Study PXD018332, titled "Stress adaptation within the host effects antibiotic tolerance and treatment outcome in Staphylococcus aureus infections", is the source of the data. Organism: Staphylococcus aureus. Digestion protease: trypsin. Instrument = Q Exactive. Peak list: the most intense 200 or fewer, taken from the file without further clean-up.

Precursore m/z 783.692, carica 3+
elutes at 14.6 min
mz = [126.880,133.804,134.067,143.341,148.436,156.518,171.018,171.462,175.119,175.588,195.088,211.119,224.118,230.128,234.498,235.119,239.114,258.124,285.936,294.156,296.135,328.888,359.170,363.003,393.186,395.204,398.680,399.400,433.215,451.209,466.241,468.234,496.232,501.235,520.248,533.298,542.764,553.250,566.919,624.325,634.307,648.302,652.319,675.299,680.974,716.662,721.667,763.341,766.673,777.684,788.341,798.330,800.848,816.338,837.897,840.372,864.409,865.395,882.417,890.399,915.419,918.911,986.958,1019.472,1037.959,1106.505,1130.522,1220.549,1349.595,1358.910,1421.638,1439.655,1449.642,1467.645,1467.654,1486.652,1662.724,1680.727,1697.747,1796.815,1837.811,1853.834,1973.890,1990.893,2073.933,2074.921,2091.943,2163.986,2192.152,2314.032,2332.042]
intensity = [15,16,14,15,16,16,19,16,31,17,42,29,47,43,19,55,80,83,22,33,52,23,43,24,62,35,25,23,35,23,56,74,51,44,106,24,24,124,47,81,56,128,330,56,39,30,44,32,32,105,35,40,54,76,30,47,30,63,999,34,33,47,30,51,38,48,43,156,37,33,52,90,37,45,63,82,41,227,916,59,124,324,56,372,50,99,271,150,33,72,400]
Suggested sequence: WATHGVPNHENSHPHQSSNGR
Estimated confidence: confident
Modifications: none
Elemental formula: C98H141N37O32
Share of listed intensity explained: 76%
Backbone bonds with an ion: 18 of 20
Protein: Glutamine--fructose-6-phosphate aminotransferase [isomerizing] (glmS, P64227)
Location: 74-94
Neutral mass: 2348.054 Da
Residues whose order the peaks leave open: S18-G20
Peak identities: {"175.119": "y1+", "433.215": "y4+", "520.248": "y5+", "648.302": "y6+", "393.186": "y7++", "882.417": "y8+", "1019.472": "y9+", "1106.505": "y10+", "1220.549": "y11+", "1349.595": "y12+", "675.299": "y12++", "1486.652": "y13+", "800.848": "y14++", "1697.747": "y15+", "1796.815": "y16+", "1853.834": "y17+", "1990.893": "y18+", "2091.943": "y19+", "721.667": "y20+++", "258.124": "b2+", "359.170": "b3+", "496.232": "b4+", "553.250": "b5+", "652.319": "b6+", "1467.654": "b13+", "915.419": "b16++", "864.409": "y8-H2O+", "865.395": "y8-NH3+", "501.235": "y9-H2O++", "1680.727": "y15-NH3+", "840.372": "y15-H2O++", "890.399": "y16-NH3++", "918.911": "y17-NH3++", "2073.933": "y19-H2O+", "2074.921": "y19-NH3+", "1037.959": "y19-NH3++", "634.307": "b6-H2O+", "1449.642": "b13-H2O+", "230.128": "a2+", "468.234": "a4+", "624.325": "a6+", "1439.655": "a13+", "777.684": "prec-H2O+++", "195.088": "int(HG)", "211.119": "int(TH-CO)", "235.119": "int(HP)", "239.114": "int(TH)", "294.156": "int(HGV)", "296.135": "int(THG)", "395.204": "int(THGV)"}